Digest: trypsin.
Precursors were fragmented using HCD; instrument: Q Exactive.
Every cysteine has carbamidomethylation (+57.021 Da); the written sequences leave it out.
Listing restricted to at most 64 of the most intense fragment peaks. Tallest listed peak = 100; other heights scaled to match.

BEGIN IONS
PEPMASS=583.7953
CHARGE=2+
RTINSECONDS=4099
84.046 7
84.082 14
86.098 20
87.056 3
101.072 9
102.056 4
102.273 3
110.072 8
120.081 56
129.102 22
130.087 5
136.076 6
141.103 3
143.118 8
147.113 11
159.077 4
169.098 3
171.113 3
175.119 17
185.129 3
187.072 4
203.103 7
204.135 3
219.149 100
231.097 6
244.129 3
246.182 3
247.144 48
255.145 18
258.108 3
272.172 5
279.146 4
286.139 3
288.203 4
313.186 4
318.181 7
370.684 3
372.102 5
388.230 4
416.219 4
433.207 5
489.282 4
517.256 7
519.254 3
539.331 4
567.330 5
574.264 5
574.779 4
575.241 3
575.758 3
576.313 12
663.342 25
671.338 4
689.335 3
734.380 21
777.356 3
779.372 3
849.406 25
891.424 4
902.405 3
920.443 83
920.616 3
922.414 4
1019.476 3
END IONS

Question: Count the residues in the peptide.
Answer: 12 residues.

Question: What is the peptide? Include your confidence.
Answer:
  FVADASSTAAAR [secure, 99%]

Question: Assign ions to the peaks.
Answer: immonium F (120.081); int VA-CO (143.118); int AS (159.077); int VA (171.113); y1+ (175.119); int AD (187.072); a2+ (219.149); int TAA (244.129); b2+ (247.144); int ADA (258.108); int VAD (286.139); b3+ (318.181); y4+ (388.230); b4+ (433.207); y5+ (489.282); y6+ (576.313); y7+ (663.342); y8+ (734.380); y9+ (849.406); y10+ (920.443)

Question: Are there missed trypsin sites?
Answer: There are none.

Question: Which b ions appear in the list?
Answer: b2, b3 and b4.